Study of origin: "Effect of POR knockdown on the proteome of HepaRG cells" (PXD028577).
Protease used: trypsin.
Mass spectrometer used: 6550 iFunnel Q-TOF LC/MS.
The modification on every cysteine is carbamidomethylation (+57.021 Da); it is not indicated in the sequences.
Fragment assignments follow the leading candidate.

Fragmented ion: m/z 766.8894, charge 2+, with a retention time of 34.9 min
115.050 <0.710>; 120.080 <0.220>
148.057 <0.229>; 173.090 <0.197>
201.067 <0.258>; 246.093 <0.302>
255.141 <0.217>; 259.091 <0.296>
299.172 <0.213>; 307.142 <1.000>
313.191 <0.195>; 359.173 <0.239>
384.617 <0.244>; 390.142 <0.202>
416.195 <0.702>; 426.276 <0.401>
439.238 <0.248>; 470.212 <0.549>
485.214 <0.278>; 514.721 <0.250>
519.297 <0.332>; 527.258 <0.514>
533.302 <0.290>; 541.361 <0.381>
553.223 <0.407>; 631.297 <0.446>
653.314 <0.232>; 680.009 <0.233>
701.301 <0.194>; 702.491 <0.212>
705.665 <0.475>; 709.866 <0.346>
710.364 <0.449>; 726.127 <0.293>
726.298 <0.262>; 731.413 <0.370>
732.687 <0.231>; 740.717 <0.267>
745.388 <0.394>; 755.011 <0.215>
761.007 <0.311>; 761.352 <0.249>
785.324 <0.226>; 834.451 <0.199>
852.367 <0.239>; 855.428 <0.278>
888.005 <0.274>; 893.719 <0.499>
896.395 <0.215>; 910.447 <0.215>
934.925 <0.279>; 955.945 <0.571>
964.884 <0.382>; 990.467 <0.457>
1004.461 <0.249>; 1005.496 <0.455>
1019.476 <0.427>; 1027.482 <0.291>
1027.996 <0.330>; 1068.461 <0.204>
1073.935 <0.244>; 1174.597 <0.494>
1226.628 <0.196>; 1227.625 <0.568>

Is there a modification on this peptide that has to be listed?
Yes: carbamylation on the N-terminus.

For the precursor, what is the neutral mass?
1531.764 Da, obtained as 2 × (m/z − 1.00728).

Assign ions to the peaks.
{"b1": 115.05, "y2": 307.14, "b3": 359.17, "b4": 416.20, "y4": 519.30, "y12^2+": 709.87, "y12^2+ iso1": 710.36, "y10": 1174.60, "b11": 1226.63}

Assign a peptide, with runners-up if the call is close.
[Carbamyl]-ALMGLYHGQVLCK
Confidence: 0.90
Next best: none found

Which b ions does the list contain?
b1, b3, b4 and b11.